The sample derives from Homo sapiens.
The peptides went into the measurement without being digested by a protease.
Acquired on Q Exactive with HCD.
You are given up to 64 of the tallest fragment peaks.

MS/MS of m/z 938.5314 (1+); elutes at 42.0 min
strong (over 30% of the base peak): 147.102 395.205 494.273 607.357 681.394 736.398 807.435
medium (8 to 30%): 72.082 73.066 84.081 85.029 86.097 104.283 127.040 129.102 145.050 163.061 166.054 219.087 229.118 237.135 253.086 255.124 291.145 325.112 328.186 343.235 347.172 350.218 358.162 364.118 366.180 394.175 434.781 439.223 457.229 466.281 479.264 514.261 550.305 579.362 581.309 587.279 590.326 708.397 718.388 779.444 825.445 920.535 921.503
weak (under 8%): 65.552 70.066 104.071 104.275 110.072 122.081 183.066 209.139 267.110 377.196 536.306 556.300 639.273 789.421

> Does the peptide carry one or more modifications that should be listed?
No modification to report.

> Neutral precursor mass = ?
By the relation M = (m/z − 1.00728) × 1, M is 937.524 Da.

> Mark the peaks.
| m/z | ion |
|---|---|
| 681.394 | y6+ |
| 395.205 | b3+ +KEH |
| 494.273 | b4+ +V |
| 607.357 | b5+ +I |
| 736.398 | b6+ +E |
| 807.435 | b7+ +A |
| 590.326 | b5-NH3+ |
| 718.388 | b6-H2O+ |
| 789.421 | b7-H2O+ |
| 466.281 | a4+ |
| 579.362 | a5+ |
| 779.444 | a7+ |
| 921.503 | p-NH3+ |
| 209.139 | internal HV-CO |
| 237.135 | internal HV |
| 267.110 | internal EH |
| 350.218 | internal HVI |
| 366.180 | internal EHV |
| 479.264 | internal EHVI |
| 72.082 | immonium V |
| 84.081 | immonium K-NH3 |
| 86.097 | immonium L/I |
| 110.072 | immonium H |

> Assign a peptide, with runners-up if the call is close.
KEHVIEAL
Reliability: 99%

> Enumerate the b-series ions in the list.
b3, b4, b5, b6 and b7.